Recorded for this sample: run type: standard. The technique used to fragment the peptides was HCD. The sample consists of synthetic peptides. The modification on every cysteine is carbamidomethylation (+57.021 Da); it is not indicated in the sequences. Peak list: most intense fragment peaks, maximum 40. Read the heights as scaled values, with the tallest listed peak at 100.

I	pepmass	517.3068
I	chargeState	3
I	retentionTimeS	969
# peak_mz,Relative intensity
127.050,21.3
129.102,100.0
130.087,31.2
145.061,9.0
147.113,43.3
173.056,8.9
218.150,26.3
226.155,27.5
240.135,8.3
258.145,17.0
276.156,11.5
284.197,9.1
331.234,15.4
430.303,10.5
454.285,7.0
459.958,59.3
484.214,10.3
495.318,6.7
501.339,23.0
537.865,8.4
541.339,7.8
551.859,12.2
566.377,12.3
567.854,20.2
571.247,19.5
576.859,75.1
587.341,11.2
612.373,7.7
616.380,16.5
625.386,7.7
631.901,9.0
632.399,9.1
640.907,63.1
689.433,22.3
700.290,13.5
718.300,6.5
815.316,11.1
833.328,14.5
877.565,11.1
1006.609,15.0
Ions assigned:
129.102  y1-H2O
576.859  y10++
640.907  y11++
459.958  y12+++
147.113  y1
130.087  y1-NH3
226.155  internal PK
689.433  y12++
567.854  y10-H2O++
258.145  y2-H2O
566.377  internal PKALR
276.156  y2
587.341  y5
632.399  y11-NH3++
631.901  y11-H2O++
145.061  a2
173.056  b2
541.339  y9++
Candidate: GDPKALRPKPTLEK
Estimated confidence: 0.99
Lower-ranked matches: nothing close
Theoretical neutral mass: 1548.8988 Da
Bonds covered: 7 of 13
Order taken from the database: G1-D2, L6-K9, P10-L12